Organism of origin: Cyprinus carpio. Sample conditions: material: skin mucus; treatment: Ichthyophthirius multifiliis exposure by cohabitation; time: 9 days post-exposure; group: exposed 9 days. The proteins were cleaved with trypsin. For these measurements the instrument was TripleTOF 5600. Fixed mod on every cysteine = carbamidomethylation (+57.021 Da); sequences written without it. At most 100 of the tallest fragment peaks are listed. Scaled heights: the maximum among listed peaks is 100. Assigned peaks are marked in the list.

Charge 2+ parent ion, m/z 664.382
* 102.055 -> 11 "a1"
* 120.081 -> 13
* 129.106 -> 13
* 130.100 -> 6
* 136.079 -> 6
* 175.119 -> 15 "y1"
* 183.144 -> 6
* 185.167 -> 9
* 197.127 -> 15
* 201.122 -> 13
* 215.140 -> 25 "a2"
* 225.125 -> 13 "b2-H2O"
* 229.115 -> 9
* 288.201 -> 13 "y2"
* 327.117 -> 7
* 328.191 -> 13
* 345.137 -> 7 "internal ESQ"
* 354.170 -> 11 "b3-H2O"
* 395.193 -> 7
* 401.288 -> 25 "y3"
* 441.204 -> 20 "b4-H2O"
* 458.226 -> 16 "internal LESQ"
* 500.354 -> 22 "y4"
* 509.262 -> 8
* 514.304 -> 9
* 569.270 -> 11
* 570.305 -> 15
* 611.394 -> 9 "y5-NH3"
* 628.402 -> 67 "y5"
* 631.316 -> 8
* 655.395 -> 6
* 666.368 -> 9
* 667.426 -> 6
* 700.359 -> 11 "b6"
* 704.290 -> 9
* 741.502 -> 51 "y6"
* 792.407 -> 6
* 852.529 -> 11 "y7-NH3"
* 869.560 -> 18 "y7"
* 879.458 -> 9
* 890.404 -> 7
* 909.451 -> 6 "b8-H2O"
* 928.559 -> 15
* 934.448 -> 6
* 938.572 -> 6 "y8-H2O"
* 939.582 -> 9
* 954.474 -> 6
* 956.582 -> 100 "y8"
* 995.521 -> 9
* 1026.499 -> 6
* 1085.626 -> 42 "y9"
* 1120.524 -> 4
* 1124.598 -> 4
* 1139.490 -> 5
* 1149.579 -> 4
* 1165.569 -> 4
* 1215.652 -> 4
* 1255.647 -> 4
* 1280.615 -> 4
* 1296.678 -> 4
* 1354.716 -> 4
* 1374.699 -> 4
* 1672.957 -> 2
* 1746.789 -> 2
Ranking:
1) ELESQIQVILR (high, 99%)
Mods: none
Matched intensity: 60%
Stretches of unproven order: E1-L2